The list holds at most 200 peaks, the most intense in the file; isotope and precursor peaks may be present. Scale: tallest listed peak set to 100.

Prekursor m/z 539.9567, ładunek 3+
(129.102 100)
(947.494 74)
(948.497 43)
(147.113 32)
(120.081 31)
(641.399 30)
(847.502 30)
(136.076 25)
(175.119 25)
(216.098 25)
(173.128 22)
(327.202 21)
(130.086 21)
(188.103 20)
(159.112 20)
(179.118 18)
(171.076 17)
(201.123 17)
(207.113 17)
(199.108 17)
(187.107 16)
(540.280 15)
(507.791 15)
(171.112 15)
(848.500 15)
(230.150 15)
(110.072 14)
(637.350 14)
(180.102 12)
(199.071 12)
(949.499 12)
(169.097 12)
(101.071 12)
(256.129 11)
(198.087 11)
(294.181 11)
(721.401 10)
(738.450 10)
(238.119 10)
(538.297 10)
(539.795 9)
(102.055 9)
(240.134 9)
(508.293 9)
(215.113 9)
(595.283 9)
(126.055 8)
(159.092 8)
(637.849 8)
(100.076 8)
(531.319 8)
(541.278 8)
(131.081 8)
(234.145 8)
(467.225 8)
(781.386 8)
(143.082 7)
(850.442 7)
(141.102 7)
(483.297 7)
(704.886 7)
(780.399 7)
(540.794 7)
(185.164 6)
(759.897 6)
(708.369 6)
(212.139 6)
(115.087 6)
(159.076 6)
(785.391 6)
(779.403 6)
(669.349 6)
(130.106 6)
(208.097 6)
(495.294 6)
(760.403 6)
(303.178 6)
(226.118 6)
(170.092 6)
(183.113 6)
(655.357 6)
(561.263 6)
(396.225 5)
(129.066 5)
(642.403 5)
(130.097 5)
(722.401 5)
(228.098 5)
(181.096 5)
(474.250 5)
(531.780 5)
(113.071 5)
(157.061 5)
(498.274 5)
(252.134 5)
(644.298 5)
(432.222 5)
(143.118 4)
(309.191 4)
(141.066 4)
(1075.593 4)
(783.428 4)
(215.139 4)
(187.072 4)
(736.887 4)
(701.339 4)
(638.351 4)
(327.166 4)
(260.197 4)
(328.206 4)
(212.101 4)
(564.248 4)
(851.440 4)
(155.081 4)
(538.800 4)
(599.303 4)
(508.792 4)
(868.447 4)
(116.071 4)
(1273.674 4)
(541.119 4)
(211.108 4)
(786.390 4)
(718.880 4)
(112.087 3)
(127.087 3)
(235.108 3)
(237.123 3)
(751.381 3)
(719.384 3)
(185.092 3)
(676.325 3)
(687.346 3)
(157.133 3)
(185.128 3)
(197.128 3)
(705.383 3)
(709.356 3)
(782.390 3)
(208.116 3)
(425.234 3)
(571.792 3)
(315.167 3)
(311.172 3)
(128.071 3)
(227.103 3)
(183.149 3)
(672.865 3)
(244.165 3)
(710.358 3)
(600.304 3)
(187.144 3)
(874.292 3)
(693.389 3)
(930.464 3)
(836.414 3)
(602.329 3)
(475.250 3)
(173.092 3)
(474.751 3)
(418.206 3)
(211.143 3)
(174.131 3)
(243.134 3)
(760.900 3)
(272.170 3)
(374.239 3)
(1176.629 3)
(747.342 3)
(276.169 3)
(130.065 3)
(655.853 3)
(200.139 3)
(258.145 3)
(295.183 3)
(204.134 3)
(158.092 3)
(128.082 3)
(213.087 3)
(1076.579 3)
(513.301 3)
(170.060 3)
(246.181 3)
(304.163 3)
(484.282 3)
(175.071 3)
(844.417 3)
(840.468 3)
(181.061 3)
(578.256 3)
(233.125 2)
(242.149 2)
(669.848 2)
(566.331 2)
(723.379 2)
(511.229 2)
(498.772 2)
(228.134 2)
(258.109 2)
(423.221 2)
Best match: VSSAPTKPAALQYER - 0.99
PTMs: none; Share of listed intensity explained: 29%; Bonds covered: 14 of 14; Organism: Drosophila melanogaster; Observed mass: 1616.848 Da
Peak assignments: 175.119 = y1 +R; 304.163 = y2 +E; 467.225 = y3 +Y; 595.283 = y4 +Q; 708.369 = y5 +L; 779.403 = y6 +A; 850.442 = y7 +A; 947.494 = y8 +P; 474.250 = y8++; 1075.593 = y9 +K; 538.297 = y9++; 1176.629 = y10 +T; 637.350 = y11++ +P; 672.865 = y12++ +A; 759.897 = y14++ +SS; 187.107 = b2 +VS; 158.092 = y1-NH3; 578.256 = y4-NH3; 930.464 = y8-NH3; 751.381 = y14-NH3++; 169.097 = b2-H2O; 256.129 = b3-H2O; 327.166 = b4-H2O; 159.112 = a2; 240.134 = int. PAA; 309.191 = int. PTK-H2O; 327.202 = int. PTK; 495.294 = int. PTKPA; 566.331 = int. PTKPAA; 101.071 = imm Q; 102.055 = imm E; 112.087 = imm R-NH3; 136.076 = imm Y; 328.206 = int. PTK M+1; 474.751 = y8++ M+1; 475.250 = y8++ M+2; 538.800 = y9++ M+1; 637.849 = y11++ M+1; 638.351 = y11++ M+2; 760.403 = y14++ M+1; 760.900 = y14++ M+2; 851.440 = y7 M+1; 948.497 = y8 M+1; 949.499 = y8 M+2

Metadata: Sample species: Drosophila melanogaster. Digestion of the proteins employed trypsin. The measurements used Q Exactive as the mass spectrometer and HCD for fragmentation.